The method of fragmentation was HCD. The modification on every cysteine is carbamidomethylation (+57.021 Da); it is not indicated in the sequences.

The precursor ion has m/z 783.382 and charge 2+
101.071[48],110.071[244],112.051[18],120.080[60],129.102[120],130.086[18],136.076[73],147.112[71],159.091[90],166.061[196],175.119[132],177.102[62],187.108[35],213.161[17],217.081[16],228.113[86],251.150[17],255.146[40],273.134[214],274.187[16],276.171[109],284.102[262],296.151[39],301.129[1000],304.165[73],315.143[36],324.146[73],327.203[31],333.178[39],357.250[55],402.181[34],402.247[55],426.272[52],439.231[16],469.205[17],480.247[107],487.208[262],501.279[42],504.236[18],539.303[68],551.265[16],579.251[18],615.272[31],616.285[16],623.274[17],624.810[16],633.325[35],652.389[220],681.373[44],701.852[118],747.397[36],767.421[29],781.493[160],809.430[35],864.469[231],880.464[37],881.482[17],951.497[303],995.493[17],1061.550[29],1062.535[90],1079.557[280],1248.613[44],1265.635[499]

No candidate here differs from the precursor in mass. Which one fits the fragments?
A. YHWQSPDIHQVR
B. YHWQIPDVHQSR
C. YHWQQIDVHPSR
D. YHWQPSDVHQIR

Pick A, YHWQSPDIHQVR. How many b and y ions does each candidate match? 15 for A, 9 for B, 9 for C and 11 for D.

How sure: near certain
Fragment assignments:
mz,ion
101.071,imm(Q)
110.071,imm(H)
136.076,imm(Y)
159.091,imm(W)
175.119,y1
251.150,int(IH)
273.134,a2
274.187,y2
296.151,int(HW-CO)
301.129,b2
315.143,int(WQ)
324.146,int(HW)
402.247,y3
487.208,b3
539.303,y4
615.272,b4
624.810,y10-NH3++
633.325,y10++
652.389,y5
701.852,y11++
767.421,y6
864.469,y7
951.497,y8
1061.550,y9-H2O
1062.535,y9-NH3
1079.557,y9
1248.613,y10-NH3
1265.635,y10